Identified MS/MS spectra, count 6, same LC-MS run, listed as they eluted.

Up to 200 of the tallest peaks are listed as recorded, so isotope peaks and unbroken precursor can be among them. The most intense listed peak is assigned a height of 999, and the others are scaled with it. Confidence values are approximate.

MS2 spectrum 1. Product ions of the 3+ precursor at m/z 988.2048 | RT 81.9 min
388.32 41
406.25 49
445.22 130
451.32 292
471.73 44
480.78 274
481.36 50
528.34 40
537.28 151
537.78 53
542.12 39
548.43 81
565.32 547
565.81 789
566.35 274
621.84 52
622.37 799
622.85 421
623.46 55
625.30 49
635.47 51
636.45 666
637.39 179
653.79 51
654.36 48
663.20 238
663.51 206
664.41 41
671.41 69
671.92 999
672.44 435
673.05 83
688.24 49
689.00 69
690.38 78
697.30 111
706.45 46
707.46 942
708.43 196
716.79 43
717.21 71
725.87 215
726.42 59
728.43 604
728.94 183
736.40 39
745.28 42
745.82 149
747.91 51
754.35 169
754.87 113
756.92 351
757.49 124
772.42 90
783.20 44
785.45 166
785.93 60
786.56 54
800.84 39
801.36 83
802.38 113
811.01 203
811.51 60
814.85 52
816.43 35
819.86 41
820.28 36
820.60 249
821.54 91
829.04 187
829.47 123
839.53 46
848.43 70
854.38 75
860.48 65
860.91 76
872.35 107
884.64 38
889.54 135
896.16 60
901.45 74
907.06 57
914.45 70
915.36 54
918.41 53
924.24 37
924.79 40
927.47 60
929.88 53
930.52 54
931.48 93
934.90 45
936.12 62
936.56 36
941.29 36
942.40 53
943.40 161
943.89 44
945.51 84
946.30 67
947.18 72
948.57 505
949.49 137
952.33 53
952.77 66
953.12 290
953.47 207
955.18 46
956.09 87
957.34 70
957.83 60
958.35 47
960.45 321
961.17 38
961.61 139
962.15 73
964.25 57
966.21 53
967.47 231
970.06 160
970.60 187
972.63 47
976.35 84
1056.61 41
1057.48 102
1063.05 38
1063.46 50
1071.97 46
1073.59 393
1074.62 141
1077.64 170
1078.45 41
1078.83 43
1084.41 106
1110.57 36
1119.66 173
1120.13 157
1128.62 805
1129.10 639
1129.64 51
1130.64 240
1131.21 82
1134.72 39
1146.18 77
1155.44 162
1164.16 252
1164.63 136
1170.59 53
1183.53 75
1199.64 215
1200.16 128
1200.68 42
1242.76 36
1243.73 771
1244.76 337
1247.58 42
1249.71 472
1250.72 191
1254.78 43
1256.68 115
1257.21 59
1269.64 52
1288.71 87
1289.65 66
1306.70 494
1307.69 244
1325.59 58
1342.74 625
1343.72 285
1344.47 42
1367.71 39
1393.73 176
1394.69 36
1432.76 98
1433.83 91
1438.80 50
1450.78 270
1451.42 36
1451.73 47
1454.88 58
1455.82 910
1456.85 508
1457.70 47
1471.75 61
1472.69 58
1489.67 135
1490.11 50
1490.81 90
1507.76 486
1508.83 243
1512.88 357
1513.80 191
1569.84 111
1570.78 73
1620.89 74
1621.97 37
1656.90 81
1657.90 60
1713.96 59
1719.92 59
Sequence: [+304.2071]-TAADPEALGIVIGGSGN[+0.9840]GEQIAANK[+304.2071]
Confidence: 95%
Intensity explained: 55%
Cleavages seen: 22 of 24
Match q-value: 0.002
Peak annotations: 451.32 y1 | 565.32 y2 | 636.45 y3 | 707.46 y4 | 820.60 y5 | 948.57 y6 | 1077.64 y7 | 1134.72 y8 | 1249.71 y9 | 1306.70 y10 | 1393.73 y11 | 1450.78 y12 | 725.87 y12++ | 1507.76 y13 | 754.35 y13++ | 1620.89 y14 | 811.01 y14++ | 1719.92 y15 | 860.48 y15++ | 945.51 y17++ | 406.25 b1 | 548.43 b3 | 663.51 b4 | 889.54 b6 | 960.45 b7 | 1073.59 b8 | 1130.64 b9 | 622.37 b10++ | 1342.74 b11 | 1455.82 b12 | 728.43 b12++ | 1512.88 b13 | 756.92 b13++ | 1569.84 b14 | 785.45 b14++ | 1656.90 b15 | 829.04 b15++ | 1713.96 b16 | 1128.62 b21++ | 1164.16 b22++ | 1256.68 b24++ | 1288.71 y10-H2O | 1432.76 y12-H2O | 1119.66 b21-H2O++ | 1243.73 b10 or y23++ | 637.39 y3 iso1 | 664.41 b4 iso1 | 708.43 y4 iso1 | 821.54 y5 iso1 | 949.49 y6 iso1 | 1074.62 b8 iso1 | 1078.45 y7 iso1 | 1250.72 y9 iso1 | 1307.69 y10 iso1 | 1343.72 b11 iso1 | 1394.69 y11 iso1 | 1433.83 y12-H2O iso1 | 1456.85 b12 iso1 | 1508.83 y13 iso1 | 1513.80 b13 iso1 | 1570.78 b14 iso1 | 1621.97 y14 iso1 | 1657.90 b15 iso1

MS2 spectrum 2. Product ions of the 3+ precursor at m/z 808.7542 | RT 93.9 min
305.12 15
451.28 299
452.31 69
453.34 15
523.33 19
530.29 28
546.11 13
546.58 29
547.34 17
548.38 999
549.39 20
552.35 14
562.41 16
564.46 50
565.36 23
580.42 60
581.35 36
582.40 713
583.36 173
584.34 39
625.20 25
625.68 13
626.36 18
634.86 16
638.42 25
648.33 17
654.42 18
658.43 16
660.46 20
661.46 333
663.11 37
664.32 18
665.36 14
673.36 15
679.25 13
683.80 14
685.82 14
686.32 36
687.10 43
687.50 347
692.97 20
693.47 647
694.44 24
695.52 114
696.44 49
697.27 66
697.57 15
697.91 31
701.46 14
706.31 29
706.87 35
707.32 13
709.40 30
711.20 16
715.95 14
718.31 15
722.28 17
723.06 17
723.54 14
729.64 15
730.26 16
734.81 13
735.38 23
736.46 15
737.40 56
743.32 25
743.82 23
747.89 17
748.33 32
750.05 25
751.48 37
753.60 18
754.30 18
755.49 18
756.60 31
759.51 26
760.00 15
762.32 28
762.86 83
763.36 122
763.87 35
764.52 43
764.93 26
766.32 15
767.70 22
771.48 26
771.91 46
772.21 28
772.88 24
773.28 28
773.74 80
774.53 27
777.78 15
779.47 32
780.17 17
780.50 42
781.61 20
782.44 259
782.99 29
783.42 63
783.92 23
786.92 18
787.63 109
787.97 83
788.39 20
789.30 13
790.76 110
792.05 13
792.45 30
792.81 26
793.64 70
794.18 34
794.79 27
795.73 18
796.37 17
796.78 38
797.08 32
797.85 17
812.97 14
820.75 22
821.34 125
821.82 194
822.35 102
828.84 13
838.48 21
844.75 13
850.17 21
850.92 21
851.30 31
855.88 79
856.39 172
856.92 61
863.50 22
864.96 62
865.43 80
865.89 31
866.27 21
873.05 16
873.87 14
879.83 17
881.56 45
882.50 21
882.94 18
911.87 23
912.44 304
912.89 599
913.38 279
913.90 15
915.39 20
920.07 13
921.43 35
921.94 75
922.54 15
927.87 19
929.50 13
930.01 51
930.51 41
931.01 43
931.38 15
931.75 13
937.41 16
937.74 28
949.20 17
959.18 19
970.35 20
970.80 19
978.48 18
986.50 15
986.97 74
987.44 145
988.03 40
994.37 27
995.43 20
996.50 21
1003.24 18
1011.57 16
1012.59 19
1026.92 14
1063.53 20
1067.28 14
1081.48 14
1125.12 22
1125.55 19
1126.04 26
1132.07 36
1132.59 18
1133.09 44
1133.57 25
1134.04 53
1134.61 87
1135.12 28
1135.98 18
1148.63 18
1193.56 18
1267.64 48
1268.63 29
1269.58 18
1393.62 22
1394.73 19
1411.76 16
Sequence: [+304.2071]-TTGDISDSWGSMVSIMK[+304.2071] selected as M+1
Confidence: 99%
Intensity explained: 28%
Cleavages seen: 7 of 16
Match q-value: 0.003
Peak annotations: 451.28 y1 | 582.40 y2 | 695.52 y3 | 782.44 y4 | 881.56 y5 | 792.45 b5 | 1267.64 b9 | 821.82 b13++ | 987.44 b16++ | 661.46 b4-H2O | 762.86 b12-H2O++ | 912.44 b15-H2O++ | 856.39 b14-H2O++ or b14-NH3++ | 452.31 y1 iso1 | 583.36 y2 iso1 | 696.44 y3 iso1 | 882.50 y5 iso1 | 1268.63 b9 iso1

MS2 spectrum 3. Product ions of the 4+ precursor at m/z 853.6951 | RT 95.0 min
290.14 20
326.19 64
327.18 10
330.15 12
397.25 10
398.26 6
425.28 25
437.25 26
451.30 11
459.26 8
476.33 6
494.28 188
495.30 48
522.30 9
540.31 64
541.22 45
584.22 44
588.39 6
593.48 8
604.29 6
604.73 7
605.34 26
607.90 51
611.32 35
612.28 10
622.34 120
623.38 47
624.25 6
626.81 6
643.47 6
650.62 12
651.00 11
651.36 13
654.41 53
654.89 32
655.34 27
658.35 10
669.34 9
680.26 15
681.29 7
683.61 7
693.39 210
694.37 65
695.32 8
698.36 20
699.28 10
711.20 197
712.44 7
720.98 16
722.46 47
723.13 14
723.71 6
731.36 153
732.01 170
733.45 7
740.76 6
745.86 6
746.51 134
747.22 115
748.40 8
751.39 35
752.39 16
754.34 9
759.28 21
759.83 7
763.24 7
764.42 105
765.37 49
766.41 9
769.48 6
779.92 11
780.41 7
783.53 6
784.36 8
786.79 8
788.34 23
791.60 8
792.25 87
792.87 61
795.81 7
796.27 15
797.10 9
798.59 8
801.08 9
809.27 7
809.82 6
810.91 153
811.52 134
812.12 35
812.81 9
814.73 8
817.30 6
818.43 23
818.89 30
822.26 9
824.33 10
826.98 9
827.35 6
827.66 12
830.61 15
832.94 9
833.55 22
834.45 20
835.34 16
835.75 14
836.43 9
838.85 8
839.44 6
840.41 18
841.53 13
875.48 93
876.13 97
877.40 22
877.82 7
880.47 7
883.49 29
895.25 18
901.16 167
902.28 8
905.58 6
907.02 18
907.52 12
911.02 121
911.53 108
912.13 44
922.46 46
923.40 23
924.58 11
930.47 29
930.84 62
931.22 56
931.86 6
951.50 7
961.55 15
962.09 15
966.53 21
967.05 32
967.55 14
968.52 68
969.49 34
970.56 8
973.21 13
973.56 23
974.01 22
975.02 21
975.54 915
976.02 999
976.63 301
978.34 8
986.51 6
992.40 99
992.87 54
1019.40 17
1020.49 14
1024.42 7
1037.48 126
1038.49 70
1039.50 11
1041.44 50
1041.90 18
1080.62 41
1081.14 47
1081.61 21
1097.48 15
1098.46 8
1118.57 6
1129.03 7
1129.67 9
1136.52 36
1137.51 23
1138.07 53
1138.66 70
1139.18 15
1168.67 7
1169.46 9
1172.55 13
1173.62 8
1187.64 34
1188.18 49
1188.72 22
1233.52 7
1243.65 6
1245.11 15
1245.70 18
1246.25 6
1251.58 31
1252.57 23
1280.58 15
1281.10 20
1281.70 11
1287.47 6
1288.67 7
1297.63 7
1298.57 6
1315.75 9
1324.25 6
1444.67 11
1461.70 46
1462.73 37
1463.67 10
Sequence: [+304.2071]-VAIGNLAHQVLAEEAEPLDVDASAAQGFDR selected as M+1
Confidence: 98%
Intensity explained: 40%
Cleavages seen: 16 of 29
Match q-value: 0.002
Peak annotations: 437.25 y3 | 494.28 y4 | 622.34 y5 | 693.39 y6 | 764.42 y7 | 922.46 y9 | 1037.48 y10 | 1136.52 y11 | 1251.58 y12 | 1461.70 y14 | 731.36 y14++ | 654.41 b10++ | 711.20 b11++ | 746.51 b12++ | 810.91 b13++ | 875.48 b14++ | 911.02 b15++ | 976.02 b16++ | 1187.64 b20++ | 495.30 y4 iso1 | 623.38 y5 iso1 | 694.37 y6 iso1 | 765.37 y7 iso1 | 923.40 y9 iso1 | 1038.49 y10 iso1 | 1137.51 y11 iso1 | 1252.57 y12 iso1 | 1462.73 y14 iso1

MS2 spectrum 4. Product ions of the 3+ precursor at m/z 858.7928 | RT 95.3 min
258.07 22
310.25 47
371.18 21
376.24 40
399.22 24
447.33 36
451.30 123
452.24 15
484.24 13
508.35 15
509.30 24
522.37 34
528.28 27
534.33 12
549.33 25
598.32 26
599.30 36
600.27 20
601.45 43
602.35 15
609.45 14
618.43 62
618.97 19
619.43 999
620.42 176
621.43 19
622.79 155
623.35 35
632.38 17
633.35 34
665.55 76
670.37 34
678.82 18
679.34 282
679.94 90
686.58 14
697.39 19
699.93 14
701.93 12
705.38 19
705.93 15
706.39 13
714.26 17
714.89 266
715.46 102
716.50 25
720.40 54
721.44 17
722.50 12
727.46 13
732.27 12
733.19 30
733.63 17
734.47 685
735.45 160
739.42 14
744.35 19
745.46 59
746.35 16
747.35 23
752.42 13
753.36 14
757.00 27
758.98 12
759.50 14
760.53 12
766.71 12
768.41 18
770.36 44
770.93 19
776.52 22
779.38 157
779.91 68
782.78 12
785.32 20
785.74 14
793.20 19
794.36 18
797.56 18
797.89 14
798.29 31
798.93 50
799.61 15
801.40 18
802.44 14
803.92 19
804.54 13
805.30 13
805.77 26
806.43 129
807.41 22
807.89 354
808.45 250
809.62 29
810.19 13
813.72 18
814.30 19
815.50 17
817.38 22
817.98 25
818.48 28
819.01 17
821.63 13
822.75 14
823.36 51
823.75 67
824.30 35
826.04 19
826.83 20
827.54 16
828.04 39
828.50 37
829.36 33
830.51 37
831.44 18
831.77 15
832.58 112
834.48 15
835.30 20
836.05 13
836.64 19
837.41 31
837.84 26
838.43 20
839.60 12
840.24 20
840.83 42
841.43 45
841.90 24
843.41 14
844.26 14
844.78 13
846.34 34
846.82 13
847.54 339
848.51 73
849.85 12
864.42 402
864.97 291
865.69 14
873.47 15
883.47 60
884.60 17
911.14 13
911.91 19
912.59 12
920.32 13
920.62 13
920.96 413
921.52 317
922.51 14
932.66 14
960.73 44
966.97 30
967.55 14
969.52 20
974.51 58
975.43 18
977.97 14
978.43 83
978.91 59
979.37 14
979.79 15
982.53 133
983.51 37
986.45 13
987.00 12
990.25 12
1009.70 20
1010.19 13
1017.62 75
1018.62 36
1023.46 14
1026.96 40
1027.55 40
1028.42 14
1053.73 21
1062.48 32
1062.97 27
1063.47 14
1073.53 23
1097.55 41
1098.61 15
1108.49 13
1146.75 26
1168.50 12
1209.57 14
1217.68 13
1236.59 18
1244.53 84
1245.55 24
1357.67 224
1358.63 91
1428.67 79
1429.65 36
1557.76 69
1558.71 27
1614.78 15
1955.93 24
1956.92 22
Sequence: [+304.2071]-AASGEYVDM[+15.9949]IAEGILDPAK[+304.2071]
Confidence: 99%
Intensity explained: 59%
Cleavages seen: 16 of 18
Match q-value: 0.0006
Peptide ends: one end was not made by the enzyme
Peak annotations: 451.30 y1 | 522.37 y2 | 619.43 y3 | 310.25 y3++ | 734.47 y4 | 847.54 y5 | 960.73 y6 | 1017.62 y7 | 509.30 y7++ | 1146.75 y8 | 376.24 b1 | 447.33 b2 | 720.40 b5 | 883.47 b6 | 982.53 b7 | 1097.55 b8 | 1244.53 b9 | 622.79 b9++ | 1357.67 b10 | 679.34 b10++ | 1428.67 b11 | 714.89 b11++ | 1557.76 b12 | 779.38 b12++ | 807.89 b13++ | 864.42 b14++ | 920.96 b15++ | 1955.93 b16 | 978.43 b16++ | 601.45 y3-H2O | 830.51 y5-NH3 | 670.37 b10-H2O++ | 770.36 b12-H2O++ | 798.93 b13-H2O++ | 969.52 b16-H2O++ | 452.24 y1 iso1 | 602.35 y3-H2O iso1 | 620.42 y3 iso1 | 721.44 b5 iso1 | 735.45 y4 iso1 | 831.44 y5-NH3 iso1 | 848.51 y5 iso1 | 884.60 b6 iso1 | 1018.62 y7 iso1 | 1098.61 b8 iso1 | 1245.55 b9 iso1 | 1358.63 b10 iso1 | 1429.65 b11 iso1 | 1558.71 b12 iso1 | 1956.92 b16 iso1

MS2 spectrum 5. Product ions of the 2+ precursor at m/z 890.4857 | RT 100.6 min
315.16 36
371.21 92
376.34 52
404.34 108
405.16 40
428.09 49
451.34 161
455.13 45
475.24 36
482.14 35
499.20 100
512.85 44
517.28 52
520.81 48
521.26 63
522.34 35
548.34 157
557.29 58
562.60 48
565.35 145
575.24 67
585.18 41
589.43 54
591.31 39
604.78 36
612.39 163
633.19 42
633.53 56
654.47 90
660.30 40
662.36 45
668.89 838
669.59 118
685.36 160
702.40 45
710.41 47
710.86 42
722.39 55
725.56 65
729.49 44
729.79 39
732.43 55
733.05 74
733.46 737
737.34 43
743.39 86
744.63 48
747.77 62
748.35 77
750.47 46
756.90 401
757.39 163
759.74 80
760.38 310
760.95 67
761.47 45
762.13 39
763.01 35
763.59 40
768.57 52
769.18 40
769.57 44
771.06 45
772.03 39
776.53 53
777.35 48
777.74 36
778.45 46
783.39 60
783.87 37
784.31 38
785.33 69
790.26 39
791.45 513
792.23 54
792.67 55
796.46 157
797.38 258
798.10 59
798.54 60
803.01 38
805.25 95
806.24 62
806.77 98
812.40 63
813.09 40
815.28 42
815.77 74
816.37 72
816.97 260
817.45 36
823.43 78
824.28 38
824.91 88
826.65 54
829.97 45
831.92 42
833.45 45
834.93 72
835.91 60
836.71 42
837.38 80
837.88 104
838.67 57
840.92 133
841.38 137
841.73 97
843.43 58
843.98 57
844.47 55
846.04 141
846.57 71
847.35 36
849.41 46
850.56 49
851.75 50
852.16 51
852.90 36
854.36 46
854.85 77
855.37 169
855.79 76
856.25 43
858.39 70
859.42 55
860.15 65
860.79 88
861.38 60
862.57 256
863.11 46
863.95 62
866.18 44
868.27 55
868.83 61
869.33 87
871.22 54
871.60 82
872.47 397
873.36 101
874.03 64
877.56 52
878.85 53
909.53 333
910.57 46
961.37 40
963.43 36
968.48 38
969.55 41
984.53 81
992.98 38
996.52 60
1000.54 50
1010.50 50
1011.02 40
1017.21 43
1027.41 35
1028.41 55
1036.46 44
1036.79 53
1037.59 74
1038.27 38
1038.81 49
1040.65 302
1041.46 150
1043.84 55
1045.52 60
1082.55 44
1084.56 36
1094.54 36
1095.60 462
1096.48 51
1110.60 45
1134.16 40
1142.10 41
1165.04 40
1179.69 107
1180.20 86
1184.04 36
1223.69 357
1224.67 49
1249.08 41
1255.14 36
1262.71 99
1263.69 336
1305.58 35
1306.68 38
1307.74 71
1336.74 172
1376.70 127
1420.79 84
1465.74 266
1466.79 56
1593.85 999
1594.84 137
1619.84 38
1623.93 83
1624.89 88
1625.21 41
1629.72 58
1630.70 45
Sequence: [+304.2071]-GLSAYLWQLEQPA
Confidence: 99%
Intensity explained: 19%
Cleavages seen: 8 of 12
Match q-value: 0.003
Peptide ends: one end was not made by the enzyme
Peak annotations: 315.16 y3 | 557.29 y5 | 685.36 y6 | 984.53 y8 | 475.24 b2 | 796.46 b5 | 909.53 b6 | 1095.60 b7 | 1223.69 b8 | 1336.74 b9 | 1465.74 b10 | 1593.85 b11 | 854.36 y7-NH3 | 910.57 b6 iso1 | 1096.48 b7 iso1 | 1224.67 b8 iso1 | 1466.79 b10 iso1 | 1594.84 b11 iso1

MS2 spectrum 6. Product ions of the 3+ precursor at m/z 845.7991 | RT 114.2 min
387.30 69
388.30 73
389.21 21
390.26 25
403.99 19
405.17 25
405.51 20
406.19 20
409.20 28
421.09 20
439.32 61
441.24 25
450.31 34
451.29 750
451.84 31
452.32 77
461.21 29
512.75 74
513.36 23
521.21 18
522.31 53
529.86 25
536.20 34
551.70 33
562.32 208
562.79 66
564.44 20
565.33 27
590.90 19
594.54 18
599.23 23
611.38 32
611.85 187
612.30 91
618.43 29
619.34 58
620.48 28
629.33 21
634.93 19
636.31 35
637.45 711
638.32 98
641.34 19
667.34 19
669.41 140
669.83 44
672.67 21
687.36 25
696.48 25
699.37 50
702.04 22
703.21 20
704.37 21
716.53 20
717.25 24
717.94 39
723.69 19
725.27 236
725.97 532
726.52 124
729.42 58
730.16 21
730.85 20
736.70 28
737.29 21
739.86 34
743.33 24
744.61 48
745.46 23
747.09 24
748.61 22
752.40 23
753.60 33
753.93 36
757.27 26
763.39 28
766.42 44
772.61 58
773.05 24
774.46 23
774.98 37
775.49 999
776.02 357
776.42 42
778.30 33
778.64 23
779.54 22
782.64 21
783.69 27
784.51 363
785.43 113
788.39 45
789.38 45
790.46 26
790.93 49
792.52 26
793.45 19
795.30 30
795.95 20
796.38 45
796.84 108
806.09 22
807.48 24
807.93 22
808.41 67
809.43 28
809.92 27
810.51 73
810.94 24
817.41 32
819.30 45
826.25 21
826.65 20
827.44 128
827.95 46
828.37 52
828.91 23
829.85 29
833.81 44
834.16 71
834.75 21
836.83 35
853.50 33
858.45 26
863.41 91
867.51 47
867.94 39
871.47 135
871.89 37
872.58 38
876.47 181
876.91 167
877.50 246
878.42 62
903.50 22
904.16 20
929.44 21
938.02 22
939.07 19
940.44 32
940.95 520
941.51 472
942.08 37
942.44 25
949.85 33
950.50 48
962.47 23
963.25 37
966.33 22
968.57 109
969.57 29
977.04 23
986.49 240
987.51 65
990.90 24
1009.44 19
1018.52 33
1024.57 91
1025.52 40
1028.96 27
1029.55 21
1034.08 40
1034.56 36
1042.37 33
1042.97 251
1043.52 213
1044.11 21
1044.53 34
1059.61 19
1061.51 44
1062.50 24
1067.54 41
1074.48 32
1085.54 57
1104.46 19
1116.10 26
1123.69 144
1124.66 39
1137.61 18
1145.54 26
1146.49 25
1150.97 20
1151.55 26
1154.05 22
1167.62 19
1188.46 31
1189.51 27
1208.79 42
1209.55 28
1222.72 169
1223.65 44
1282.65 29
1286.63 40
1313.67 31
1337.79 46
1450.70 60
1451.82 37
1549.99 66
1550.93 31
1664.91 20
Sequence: [+304.2071]-GSDTLVFVVDLVDSFN[+0.9840]AK[+304.2071]
Confidence: 98%
Intensity explained: 49%
Cleavages seen: 12 of 17
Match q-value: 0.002
Peak annotations: 451.29 y1 | 522.31 y2 | 637.45 y3 | 784.51 y4 | 871.47 y5 | 986.49 y6 | 1085.54 y7 | 1313.67 y9 | 877.50 b6 | 1024.57 b7 | 1123.69 b8 | 562.32 b8++ | 1222.72 b9 | 611.85 b9++ | 1337.79 b10 | 669.41 b10++ | 725.97 b11++ | 1549.99 b12 | 775.49 b12++ | 1664.91 b13 | 876.47 b14++ | 1042.97 b17++ | 968.57 y6-H2O | 940.95 b15-H2O++ | 638.32 y3 iso1 | 785.43 y4 iso1 | 878.42 b6 iso1 | 969.57 y6-H2O iso1 | 987.51 y6 iso1 | 1025.52 b7 iso1 | 1124.66 b8 iso1 | 1223.65 b9 iso1 | 1550.93 b12 iso1

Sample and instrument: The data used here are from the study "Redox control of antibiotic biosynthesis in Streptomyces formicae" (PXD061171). The sample was obtained from Streptomyces formicae. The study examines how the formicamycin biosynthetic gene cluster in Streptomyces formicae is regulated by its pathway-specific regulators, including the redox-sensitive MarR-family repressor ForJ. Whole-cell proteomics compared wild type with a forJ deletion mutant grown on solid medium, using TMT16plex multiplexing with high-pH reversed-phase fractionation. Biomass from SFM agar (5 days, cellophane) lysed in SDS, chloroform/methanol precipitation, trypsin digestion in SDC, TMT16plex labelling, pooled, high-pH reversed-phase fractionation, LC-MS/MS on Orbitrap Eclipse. Protein digestion was performed with trypsin. MS instrument: Orbitrap Eclipse | fragmentation: CID. Fragments were measured at unit resolution, so match them within 0.5 m/z.